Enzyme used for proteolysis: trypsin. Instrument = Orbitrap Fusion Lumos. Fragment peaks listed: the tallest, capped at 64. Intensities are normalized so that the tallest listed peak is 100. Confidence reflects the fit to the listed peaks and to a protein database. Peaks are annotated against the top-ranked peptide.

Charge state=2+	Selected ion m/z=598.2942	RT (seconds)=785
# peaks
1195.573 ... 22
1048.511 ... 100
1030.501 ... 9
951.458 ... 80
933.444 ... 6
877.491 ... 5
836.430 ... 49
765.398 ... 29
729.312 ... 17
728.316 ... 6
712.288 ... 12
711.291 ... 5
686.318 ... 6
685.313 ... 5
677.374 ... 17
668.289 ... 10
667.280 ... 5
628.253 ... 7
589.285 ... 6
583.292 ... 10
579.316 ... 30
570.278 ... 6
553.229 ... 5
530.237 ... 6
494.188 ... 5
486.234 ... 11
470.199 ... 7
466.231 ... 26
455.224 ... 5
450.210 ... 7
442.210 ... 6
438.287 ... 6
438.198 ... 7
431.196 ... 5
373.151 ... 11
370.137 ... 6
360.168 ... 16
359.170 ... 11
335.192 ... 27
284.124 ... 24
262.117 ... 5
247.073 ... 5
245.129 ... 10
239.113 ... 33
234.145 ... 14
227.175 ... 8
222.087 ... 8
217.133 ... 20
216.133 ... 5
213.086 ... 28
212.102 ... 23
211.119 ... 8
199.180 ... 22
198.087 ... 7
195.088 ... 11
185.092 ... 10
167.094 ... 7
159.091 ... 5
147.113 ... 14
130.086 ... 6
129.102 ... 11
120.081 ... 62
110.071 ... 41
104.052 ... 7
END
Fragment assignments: 104.052 immonium M | 120.081 immonium F | 129.102 y1-H2O | 130.086 y1-NH3 | 147.113 y1 | 159.091 immonium W | 185.092 PD-CO internal | 213.086 PD internal | 216.133 y2-H2O | 217.133 a2 | 234.145 y2 | 245.129 b2 | 284.124 PDA internal | 335.192 y3 | 373.151 DAW internal | 431.196 b4 | 466.231 y4 | 470.199 PDAW internal | 486.234 DAWL internal | 579.316 y5 | 589.285 parent-H2O++ | 765.398 y6 | 836.430 y7 | 933.444 y8-H2O | 951.458 y8 | 1030.501 y9-H2O | 1048.511 y9 | 1195.573 parent
Peptide call: FPDAWLMTSK
Match confidence: 0.99
Other contenders: none
Elemental formula: C56H82N12O15S | Mass error: -0.4 ppm | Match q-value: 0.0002